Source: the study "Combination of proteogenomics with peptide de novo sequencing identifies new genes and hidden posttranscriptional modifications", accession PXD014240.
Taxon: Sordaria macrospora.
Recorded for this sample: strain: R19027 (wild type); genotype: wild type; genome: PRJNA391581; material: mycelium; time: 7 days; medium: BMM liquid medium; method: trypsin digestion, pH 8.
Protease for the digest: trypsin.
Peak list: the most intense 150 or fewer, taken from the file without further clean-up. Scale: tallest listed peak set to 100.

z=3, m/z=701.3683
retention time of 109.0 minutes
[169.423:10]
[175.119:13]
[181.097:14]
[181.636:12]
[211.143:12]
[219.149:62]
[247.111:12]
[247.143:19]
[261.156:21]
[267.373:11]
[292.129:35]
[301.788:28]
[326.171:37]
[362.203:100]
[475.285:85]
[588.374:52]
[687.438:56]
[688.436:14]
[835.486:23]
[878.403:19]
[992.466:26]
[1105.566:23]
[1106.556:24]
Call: FVYQPLDELYM(+15.99)VLITNK
How sure: firm, 99%
Mods: oxidation on M11; Elemental formula: C99H152N20O28S; Theoretical neutral mass: 2101.0806 Da; Matched intensity: 78%; Cleavages seen: 8 of 16; From protein: Coatomer subunit delta (SMACR_01924, A0A8S8ZHH7); Location: 56-72; Taxon: Sordaria macrospora
Peak labels: 261.156 is y2, 362.203 is y3, 475.285 is y4, 588.374 is y5, 687.438 is y6, 247.143 is b2, 992.466 is b8, 1105.566 is b9, 219.149 is a2, 211.143 is PL internal, 247.111 is M(+15.99)V internal, 292.129 is YQ internal, 326.171 is PLD internal, 688.436 is y6 13C